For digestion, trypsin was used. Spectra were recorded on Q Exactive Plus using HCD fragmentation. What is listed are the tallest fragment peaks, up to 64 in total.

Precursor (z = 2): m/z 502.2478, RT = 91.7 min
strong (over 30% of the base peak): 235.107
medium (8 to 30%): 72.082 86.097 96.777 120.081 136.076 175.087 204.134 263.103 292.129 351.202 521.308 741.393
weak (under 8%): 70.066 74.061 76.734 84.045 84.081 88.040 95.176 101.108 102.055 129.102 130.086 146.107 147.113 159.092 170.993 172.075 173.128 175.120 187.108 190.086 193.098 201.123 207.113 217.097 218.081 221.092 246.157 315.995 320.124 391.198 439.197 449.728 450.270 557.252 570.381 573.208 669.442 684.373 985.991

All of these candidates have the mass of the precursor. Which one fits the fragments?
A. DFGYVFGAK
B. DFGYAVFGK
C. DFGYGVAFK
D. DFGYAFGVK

The peptide is DFGYAVFGK (B).

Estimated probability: 0.99
Fragment assignments:
| m/z | ion |
|---|---|
| 72.08 | imm V |
| 84.08 | imm K-NH3 |
| 88.04 | a1 |
| 101.11 | imm K |
| 120.08 | imm F |
| 129.10 | y1-H2O |
| 130.09 | y1-NH3 |
| 136.08 | imm Y |
| 147.11 | y1 |
| 187.11 | y2-NH3 |
| 193.10 | GY-CO internal |
| 204.13 | y2 |
| 221.09 | GY internal |
| 235.11 | a2 |
| 263.10 | b2 |
| 292.13 | a3 |
| 320.12 | b3 |
| 351.20 | y3 |
| 391.20 | GYAV internal |
| 439.20 | FGYA internal |
| 450.27 | y4 |
| 521.31 | y5 |
| 684.37 | y6 |
| 741.39 | y7 |